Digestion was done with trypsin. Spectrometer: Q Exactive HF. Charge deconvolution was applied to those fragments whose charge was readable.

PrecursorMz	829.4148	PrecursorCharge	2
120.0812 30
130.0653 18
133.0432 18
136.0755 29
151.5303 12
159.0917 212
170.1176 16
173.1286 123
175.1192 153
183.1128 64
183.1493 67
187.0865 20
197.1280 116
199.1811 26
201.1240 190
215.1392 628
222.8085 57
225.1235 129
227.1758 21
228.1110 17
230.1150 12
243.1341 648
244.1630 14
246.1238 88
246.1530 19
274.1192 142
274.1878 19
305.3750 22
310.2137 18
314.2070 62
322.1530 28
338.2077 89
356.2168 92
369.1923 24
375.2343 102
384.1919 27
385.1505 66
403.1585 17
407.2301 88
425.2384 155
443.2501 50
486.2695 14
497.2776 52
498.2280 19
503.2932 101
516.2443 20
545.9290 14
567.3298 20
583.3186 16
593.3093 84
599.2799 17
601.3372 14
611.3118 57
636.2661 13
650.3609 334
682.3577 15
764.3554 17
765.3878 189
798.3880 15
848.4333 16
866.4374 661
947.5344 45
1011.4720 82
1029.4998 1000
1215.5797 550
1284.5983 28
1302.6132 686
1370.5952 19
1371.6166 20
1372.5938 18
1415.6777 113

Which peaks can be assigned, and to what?
y1 175.1192
y2 274.1878
y3 375.2343
y4 503.2932
y5 650.3609
y6 765.3878
y7 866.4374
y8 1029.4998
y9 1215.5797
y10 1302.6132
b2 243.1341
b3 356.2168
b4 443.2501
y4-NH3 486.2695
y7-H2O 848.4333
y10-H2O 1284.5983
b2-H2O 225.1235
b3-H2O 338.2077
b4-H2O 425.2384
b5-H2O 611.3118
a2 215.1392
int. LS-CO 173.1286
int. LS-H2O 183.1128
int. LL-CO 199.1811
int. LS 201.1240
int. LL 227.1758
int. QT 230.1150
int. SW-CO 246.1238
int. SW 274.1192
int. LLS 314.2070
Imm-F 120.0812
Imm-Y 136.0755
Imm-W 159.0917

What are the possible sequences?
{"ELLSWYTDFQTVR": "99%"}

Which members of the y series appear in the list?
y1, y2, y3, y4, y5, y6, y7, y8, y9 and y10.

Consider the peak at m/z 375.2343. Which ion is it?
The ion y3 accounts for m/z 375.2343: the last 3 residues (TVR), charge 1+.

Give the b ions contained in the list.
b2, b3 and b4.